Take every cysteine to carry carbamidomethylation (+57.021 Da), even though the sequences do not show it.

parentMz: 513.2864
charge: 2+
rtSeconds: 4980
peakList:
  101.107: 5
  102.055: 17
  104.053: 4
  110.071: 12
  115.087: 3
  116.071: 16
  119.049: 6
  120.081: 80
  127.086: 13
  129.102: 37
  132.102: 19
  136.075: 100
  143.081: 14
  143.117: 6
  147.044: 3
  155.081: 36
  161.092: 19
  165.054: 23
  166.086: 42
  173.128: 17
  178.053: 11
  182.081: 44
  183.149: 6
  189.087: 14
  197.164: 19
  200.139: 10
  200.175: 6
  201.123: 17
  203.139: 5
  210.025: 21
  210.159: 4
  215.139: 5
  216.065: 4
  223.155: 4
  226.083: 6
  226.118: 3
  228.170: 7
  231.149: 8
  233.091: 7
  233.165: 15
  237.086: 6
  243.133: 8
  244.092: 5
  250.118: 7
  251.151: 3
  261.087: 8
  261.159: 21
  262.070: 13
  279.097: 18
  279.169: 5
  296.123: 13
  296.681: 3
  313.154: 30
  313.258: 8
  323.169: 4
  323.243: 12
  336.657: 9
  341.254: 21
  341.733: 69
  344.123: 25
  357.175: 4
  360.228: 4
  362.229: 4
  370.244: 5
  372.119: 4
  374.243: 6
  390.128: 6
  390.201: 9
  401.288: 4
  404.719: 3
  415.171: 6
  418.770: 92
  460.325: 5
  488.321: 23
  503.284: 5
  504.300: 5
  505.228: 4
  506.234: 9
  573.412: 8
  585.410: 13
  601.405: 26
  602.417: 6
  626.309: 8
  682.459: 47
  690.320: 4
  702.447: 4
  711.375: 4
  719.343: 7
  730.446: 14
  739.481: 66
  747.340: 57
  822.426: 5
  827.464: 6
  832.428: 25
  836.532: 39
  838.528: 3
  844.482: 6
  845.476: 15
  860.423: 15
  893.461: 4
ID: KVIFLENY (0.99)
PTMs: none
Formula: C50H76N10O13
Monoisotopic mass: 1024.5593 Da
Mass error: -1.1 ppm
Explained intensity: 29%
Bond coverage: 6 of 7
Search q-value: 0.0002
Observed mass: 1024.558 Da
Stretches of unproven order: K1-V2
Annotation: a1 = 101.11 | immonium E = 102.06 | immonium F = 120.08 | immonium Y = 136.08 | y1 = 182.08 | a2 = 200.18 | b2-H2O = 210.16 | b2 = 228.17 | y2-NH3 = 279.10 | y2 = 296.12 | a3 = 313.26 | b3-H2O = 323.24 | b3 = 341.25 | internal LEN = 357.18 | internal VIF = 360.23 | internal IFL = 374.24 | internal FLE = 390.20 | a4 = 460.33 | b4 = 488.32 | internal IFLE = 503.28 | a5 = 573.41 | b5 = 601.41 | a6 = 702.45 | b6 = 730.45 | b7-NH3 = 827.46 | b7 = 844.48

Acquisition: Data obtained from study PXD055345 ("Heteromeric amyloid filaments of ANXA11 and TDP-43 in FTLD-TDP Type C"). Taxonomy: Homo sapiens. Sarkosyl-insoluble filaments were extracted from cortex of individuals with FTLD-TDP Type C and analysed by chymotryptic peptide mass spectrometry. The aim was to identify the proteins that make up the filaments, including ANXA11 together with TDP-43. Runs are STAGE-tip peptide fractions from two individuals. Digested with chymotrypsin. The fragmentation method was HCD, and the measurements were made on Q Exactive Plus.